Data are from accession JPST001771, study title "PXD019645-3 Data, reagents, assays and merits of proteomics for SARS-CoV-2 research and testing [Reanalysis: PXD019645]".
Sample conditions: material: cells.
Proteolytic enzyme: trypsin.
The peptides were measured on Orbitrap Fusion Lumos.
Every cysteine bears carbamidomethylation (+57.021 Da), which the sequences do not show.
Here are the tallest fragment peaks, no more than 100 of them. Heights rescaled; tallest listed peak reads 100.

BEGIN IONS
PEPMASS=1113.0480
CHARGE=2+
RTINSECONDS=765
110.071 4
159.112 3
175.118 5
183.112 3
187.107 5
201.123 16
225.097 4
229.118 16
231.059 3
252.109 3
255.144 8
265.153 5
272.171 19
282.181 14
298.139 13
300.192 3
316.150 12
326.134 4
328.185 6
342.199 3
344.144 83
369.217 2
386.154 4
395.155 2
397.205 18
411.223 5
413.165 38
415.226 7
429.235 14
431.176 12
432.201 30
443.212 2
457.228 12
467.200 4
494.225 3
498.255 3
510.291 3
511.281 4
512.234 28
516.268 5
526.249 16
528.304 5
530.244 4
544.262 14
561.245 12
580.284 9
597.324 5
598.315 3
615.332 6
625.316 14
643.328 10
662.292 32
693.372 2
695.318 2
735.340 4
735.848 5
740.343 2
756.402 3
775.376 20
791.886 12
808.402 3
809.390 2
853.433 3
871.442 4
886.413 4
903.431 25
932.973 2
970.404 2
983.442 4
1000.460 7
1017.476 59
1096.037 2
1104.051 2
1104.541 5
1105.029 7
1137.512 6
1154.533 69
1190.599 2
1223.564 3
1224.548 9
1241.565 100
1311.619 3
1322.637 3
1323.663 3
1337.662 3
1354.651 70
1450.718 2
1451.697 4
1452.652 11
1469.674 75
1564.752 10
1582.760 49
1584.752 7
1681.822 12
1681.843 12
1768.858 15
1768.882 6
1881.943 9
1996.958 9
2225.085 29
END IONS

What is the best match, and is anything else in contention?
LDDLSVLDLSHNQLTECPR 99%

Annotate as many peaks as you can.
110.071  Imm-H
159.112  int. SV-CO
175.118  y1
187.107  int. SV
201.123  a2
225.097  int. SH
229.118  b2
231.059  int. DD
252.109  int. HN
255.144  y2-NH3
272.171  y2
282.181  int. LSV-H2O
300.192  int. LSV
316.150  a3
326.134  b3-H2O
328.185  int. VLD
342.199  int. LDL
344.144  b3
429.235  a4
431.176  int. DDLS
432.201  y3
457.228  b4
467.200  int. SHNQ
516.268  a5
526.249  b5-H2O
544.262  b5
561.245  y4
615.332  a6
625.316  b6-H2O
643.328  b6
662.292  y5
735.340  y12++
735.848  y12++ iso1
775.376  y6
791.886  y13++
853.433  b8-H2O
871.442  b8
886.413  y7-NH3
903.431  y7
1017.476  y8
1137.512  y9-NH3
1154.533  y9
1190.599  b11-H2O
1223.564  y10-H2O
1224.548  y10-NH3
1241.565  y10
1354.651  y11
1450.718  b13
1452.652  y12-NH3
1469.674  y12
1564.752  y13-H2O
1582.760  y13
1681.843  y14
1768.858  y15
1881.943  y16
1996.958  y17
2225.085  p